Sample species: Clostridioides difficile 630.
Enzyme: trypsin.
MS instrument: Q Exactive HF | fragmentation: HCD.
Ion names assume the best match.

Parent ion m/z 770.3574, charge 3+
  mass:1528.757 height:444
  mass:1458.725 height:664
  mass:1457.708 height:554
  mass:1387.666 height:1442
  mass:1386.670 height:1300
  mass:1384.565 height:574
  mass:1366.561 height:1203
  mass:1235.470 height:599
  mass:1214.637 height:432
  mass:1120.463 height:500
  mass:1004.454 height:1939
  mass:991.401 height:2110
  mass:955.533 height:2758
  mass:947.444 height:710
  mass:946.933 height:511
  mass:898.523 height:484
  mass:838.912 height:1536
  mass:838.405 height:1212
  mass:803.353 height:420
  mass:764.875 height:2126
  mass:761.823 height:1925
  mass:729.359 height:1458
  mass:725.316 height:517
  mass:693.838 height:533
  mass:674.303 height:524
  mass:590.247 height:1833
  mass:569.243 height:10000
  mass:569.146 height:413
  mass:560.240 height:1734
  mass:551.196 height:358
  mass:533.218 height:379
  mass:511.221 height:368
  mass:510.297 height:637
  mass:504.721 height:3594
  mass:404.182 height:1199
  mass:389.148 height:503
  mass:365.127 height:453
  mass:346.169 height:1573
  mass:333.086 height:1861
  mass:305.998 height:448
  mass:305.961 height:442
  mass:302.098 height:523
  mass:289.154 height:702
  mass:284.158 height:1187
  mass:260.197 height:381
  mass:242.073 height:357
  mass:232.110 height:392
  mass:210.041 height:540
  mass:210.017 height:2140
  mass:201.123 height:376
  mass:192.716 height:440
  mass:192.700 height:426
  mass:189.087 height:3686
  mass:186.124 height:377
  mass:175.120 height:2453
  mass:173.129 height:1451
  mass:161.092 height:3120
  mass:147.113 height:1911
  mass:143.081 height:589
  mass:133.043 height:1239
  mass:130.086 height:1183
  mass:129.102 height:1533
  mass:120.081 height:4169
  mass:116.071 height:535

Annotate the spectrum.
147.113 = y1, 260.197 = y2, 510.297 = y4, 955.533 = y8, 1214.637 = y10, 1386.670 = y12, 693.838 = y12++, 1457.708 = y13, 729.359 = y13++, 1528.757 = y14, 764.875 = y14++, 838.405 = y15++, 946.933 = y17++, 1004.454 = y18++, 189.087 = b2, 129.102 = y1-H2O, 130.086 = y1-NH3, 284.158 = b3-H2O, 761.823 = b15-NH3++, 161.092 = a2, 333.086 = internal DGC[Carbamidomethyl], 365.127 = internal GC[Carbamidomethyl]F, 511.221 = internal PYSY, 120.081 = Imm-F, 133.043 = Imm-C(cam), 838.912 = y15++ isotope, 1387.666 = y12 isotope

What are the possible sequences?
TSIDGC[Carbamidomethyl]FAAGDC[Carbamidomethyl]VGKPYSYIK
Reliability: near certain, 99%
Close rivals: nothing close

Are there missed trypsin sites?
Zero.

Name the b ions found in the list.
b2.

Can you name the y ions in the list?
y1, y2, y4, y8, y10, y12, y13, y14, y15, y17 and y18.

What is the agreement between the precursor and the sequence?
Theory gives m/z 770.3574; the error is then 0.0 ppm.